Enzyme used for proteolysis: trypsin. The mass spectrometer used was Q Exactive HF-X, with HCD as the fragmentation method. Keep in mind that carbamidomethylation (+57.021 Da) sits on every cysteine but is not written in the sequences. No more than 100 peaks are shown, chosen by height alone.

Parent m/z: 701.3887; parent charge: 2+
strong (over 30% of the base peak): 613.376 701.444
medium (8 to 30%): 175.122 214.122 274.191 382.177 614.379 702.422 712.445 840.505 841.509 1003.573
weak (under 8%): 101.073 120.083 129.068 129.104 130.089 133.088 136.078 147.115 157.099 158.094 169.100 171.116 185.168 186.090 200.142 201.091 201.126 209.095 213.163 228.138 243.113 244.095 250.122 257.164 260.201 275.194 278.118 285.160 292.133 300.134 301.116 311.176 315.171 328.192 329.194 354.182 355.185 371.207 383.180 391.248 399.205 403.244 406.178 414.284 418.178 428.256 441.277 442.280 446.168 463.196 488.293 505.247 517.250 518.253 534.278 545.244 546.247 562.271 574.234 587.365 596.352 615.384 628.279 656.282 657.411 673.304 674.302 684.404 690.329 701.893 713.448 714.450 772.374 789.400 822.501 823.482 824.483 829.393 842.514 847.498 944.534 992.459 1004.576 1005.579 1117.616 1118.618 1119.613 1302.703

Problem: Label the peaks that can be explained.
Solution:
mz,ion
175.12,y1+
274.19,y2+
613.38,y5+
712.45,y6+
840.51,y7+
1003.57,y8+
1117.62,y9+
1302.70,y12+
157.10,b2+
214.12,b3+
285.16,b4+
399.21,b5+
562.27,b6+
690.33,b7+
789.40,b8+
158.09,y1-NH3+
257.16,y2-NH3+
596.35,y5-NH3+
822.50,y7-H2O+
823.48,y7-NH3+
382.18,b5-NH3+
545.24,b6-NH3+
673.30,b7-NH3+
772.37,b8-NH3+
129.10,a2+
371.21,a5+
534.28,a6+
129.07,internal GA
186.09,internal AN
200.14,internal QV-CO
228.14,internal QV
243.11,internal GAN
250.12,internal NY-CO
278.12,internal NY
292.13,internal YQ
300.13,internal GGAN
406.18,internal NYQ
505.25,internal NYQV
101.07,immonium Q
136.08,immonium Y
275.19,y2+ isotope
383.18,b5-NH3+ isotope
546.25,b6-NH3+ isotope
614.38,y5+ isotope
615.38,y5+ 2nd isotope
674.30,b7-NH3+ isotope
713.45,y6+ isotope
714.45,y6+ 2nd isotope
824.48,y7-NH3+ isotope
841.51,y7+ isotope
842.51,y7+ 2nd isotope
1004.58,y8+ isotope
1005.58,y8+ 2nd isotope
1118.62,y9+ isotope
1119.61,y9+ 2nd isotope

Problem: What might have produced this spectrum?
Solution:
  VGGANYQVPIEVR (secure, 99%)

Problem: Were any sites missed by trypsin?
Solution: Zero missed sites.

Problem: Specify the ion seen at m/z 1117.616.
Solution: mz=1117.616; ion=y9+; description=the last 9 residues (NYQVPIEVR), charge 1+